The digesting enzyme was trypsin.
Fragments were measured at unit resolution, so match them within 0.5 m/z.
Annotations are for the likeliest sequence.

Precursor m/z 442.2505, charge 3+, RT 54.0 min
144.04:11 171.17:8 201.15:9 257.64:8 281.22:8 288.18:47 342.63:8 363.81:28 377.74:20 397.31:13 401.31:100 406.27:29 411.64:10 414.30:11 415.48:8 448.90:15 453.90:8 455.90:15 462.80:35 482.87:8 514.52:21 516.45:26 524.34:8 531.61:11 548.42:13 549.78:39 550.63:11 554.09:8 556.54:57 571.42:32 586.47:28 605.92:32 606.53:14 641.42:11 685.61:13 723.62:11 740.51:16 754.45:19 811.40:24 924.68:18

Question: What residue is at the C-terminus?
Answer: R, arginine.

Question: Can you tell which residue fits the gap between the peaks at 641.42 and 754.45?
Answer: With a residue mass of 113.08, leucine or isoleucine (L/I) matches the gap of 113.03.

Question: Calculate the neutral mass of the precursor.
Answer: 1323.730 Da = 3 × (m/z − 1.00728).

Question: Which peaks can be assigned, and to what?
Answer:
201.15	y(3)++
257.64	y(4)++
288.18	y(2)
342.63	y(6)++
377.74	b(7)++
397.31	b(4)-H2O or b(8)-H2O++
401.31	y(3)
406.27	b(8)++
453.90	b(9)-H2O++
455.90	y(8)++
462.80	b(9)++
514.52	y(4)
524.34	y(9)++
571.42	y(5)
605.92	y(10)++
641.42	b(6)
754.45	b(7)
811.40	b(8)
924.68	b(9)

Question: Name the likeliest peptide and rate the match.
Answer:
1. GGYHPELGLILR [0.99]